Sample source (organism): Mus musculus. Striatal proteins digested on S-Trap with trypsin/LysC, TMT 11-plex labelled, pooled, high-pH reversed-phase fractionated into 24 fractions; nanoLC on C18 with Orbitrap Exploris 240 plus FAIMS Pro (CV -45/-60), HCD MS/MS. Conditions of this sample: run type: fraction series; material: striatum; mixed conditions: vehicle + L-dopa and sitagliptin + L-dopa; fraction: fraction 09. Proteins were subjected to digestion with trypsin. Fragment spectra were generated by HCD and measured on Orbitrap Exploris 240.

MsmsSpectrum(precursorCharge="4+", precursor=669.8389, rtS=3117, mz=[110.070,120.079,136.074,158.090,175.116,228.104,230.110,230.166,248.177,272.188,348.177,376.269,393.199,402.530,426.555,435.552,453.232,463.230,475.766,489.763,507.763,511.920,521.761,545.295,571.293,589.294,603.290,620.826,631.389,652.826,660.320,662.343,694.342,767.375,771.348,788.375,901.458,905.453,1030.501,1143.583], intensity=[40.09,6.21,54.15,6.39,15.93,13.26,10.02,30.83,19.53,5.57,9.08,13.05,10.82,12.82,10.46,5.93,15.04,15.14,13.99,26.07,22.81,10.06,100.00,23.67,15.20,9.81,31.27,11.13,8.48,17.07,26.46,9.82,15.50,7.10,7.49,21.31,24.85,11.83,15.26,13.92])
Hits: {"[TMT6plex]-RAAM[Oxidation]TEHYVTQLELQDLQER": "almost certain, 99%"}
Error: -10.3 ppm; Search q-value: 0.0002; Taxon: Mus musculus; Measured neutral mass: 2675.326 Da; Stretches of unproven order: R1-E6, T10-Q11, L17-E19
Annotated peaks:
ion	m/z
imm(H)	110.070
imm(Y)	136.074
y1-NH3+	158.090
y1+	175.116
internal TQ	230.110
cleaved tag	230.166
b7+++	348.177
b8+++	402.530
b9+++	435.552
b6++	453.232
b11+++	511.920
b7++	521.761
y4+	545.295
b8++	603.290
b9++	652.826
y5+	660.320
b10-H2O++	694.342
b11++	767.375
y6-NH3+	771.348
y6+	788.375
y7+	901.458
b6+	905.453
y8+	1030.501
y9+	1143.583